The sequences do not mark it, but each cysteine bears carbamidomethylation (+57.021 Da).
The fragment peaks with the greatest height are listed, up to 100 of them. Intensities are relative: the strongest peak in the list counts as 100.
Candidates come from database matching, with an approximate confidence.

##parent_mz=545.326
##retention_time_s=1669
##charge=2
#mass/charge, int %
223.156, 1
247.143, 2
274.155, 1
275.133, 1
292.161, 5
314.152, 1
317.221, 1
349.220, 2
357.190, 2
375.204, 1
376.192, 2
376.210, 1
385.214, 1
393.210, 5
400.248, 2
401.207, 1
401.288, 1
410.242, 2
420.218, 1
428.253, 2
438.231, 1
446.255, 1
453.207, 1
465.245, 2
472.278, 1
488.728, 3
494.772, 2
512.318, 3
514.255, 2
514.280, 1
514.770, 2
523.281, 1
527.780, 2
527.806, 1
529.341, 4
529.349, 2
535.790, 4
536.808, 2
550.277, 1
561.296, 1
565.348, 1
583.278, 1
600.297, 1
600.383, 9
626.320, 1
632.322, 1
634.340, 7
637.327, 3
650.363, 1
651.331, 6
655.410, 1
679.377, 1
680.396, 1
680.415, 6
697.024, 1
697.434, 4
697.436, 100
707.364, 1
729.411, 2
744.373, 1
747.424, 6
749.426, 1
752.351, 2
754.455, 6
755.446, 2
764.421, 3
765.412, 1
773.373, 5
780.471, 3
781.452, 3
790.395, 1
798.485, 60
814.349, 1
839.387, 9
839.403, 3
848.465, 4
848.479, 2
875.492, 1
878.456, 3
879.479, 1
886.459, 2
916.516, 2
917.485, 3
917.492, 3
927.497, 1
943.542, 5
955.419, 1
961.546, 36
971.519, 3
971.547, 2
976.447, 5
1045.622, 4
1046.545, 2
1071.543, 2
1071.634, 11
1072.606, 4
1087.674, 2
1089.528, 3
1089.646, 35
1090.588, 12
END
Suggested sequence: KYTPAQILR (prob. 99%)
Modifications: none
Share of listed intensity explained: 59%
Backbone bonds with an ion: 6 of 8
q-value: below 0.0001
Protein match: Outer membrane protein assembly factor BamA (bamA, A0A3M7TE86)
Peaks accounted for: 274.155 b2-H2O; 292.161 b2; 349.220 y6^2+; 375.204 b3-H2O; 376.192 b3-NH3; 393.210 b3; 401.288 y3; 410.242 int. PAQI; 472.278 y8-H2O^2+; 512.318 y4-NH3; 529.349 y4; 536.808 precursor-NH3^2+; 561.296 b5; 600.383 y5; 680.415 y6-NH3; 697.436 y6; 780.471 y7-H2O; 781.452 y7-NH3; 798.485 y7; 943.542 y8-H2O; 961.546 y8; 1089.646 precursor

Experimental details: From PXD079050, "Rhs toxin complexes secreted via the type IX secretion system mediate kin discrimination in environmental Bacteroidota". Source species: Chryseobacterium nematophagum. The sample: material: culture supernatant (secreted proteins); genotype: wild type; time: overnight culture; extract: TCA precipitation. Enzyme: trypsin. Tandem mass spectra were obtained on timsTOF HT.